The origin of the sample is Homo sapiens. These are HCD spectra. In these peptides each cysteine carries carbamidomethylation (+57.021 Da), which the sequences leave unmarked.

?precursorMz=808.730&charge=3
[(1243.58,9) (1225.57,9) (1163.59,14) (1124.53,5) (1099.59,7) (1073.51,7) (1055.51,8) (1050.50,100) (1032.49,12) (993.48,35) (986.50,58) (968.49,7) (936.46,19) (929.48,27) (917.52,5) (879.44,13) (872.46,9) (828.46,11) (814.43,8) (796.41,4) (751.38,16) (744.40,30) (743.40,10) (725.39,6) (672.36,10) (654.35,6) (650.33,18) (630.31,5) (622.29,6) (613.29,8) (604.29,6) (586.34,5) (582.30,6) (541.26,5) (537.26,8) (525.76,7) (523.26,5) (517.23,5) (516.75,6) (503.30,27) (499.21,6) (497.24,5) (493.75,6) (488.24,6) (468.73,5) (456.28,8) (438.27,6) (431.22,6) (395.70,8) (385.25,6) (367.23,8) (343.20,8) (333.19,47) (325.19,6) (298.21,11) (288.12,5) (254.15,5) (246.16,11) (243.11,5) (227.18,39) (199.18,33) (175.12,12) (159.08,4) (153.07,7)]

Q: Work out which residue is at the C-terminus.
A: Arginine, i.e. R.

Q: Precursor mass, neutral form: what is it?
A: 2423.168 Da, where the mass equals 3 times (m/z − 1.00728).

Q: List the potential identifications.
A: ILASASEAADGSSTLGGGAGTM[Oxidation]GLSAR
Confidence: 0.99

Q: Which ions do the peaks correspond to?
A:
| m/z | ion |
|---|---|
| 175.12 | y1 |
| 246.16 | y2 |
| 333.19 | y3 |
| 503.30 | y5 |
| 650.33 | y6 |
| 751.38 | y7 |
| 879.44 | y9 |
| 936.46 | y10 |
| 468.73 | y10++ |
| 993.48 | y11 |
| 497.24 | y11++ |
| 1050.50 | y12 |
| 525.76 | y12++ |
| 1163.59 | y13 |
| 582.30 | y13++ |
| 227.18 | b2 |
| 298.21 | b3 |
| 385.25 | b4 |
| 456.28 | b5 |
| 672.36 | b7 |
| 743.40 | b8 |
| 814.43 | b9 |
| 1073.51 | b12 |
| 744.40 | y8-CH4SO |
| 395.70 | y8-H2O++ |
| 431.22 | y9-H2O++ |
| 872.46 | y10-CH4SO |
| 488.24 | y11-H2O++ |
| 986.50 | y12-CH4SO |
| 1032.49 | y12-H2O |
| 516.75 | y12-H2O++ |
| 1099.59 | y13-CH4SO |
| 367.23 | b4-H2O |
| 438.27 | b5-H2O |
| 654.35 | b7-H2O |
| 725.39 | b8-H2O |
| 1055.51 | b12-H2O |
| 1243.58 | b14-H2O |
| 199.18 | a2 |
| 159.08 | internal AS |
| 243.11 | internal GGGA |
| 288.12 | internal ASE |
| 343.20 | internal LASA |

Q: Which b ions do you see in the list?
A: b2, b3, b4, b5, b7, b8, b9 and b12.

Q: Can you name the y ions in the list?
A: y1, y2, y3, y5, y6, y7, y9, y10, y11, y12 and y13.

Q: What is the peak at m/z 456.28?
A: The signal at m/z 456.28 corresponds to b5, namely the first 5 residues (ILASA), charge 1+.